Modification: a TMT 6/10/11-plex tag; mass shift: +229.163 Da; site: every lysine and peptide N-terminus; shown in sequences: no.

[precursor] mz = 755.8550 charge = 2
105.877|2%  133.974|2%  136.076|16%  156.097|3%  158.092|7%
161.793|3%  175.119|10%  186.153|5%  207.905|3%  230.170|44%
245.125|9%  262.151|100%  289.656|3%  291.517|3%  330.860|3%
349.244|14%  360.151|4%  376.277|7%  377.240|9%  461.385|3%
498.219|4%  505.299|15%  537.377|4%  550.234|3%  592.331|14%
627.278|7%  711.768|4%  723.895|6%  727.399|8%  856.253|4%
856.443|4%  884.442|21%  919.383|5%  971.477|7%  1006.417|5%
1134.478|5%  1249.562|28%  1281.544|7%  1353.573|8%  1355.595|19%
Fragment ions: y1 at 175.119, y2 at 262.151, y5 at 627.278, y7 at 919.383, y8 at 1006.417, y9 at 1134.478, b1 at 377.240, b2 at 505.299, b3 at 592.331, b5 at 884.442, b6 at 971.477, b8 at 1249.562, y1-NH3 at 158.092, y2-NH3 at 245.125, y3-NH3 at 360.151, a1 at 349.244, a5 at 856.443, Y immonium at 136.076, tag ion at 230.170
Rank 1: FQSYESYDSR
How sure: confident, 99%
Modifications: only the fixed ones; Matched intensity: 76%; Source protein: A-kinase anchor protein 8 (AKAP8, Q5VK71); Protein's organism: Canis lupus; Order taken from the database: Y4-E5, Y7-D8

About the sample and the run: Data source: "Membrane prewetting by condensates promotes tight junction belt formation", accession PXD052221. Source organism: Canis lupus familiaris. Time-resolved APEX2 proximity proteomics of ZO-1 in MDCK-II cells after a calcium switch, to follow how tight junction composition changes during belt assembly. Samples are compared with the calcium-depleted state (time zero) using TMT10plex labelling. Recorded for this sample: strain: MDCK-II. Peptides were generated by digestion with trypsin. MS used: Orbitrap Fusion Lumos.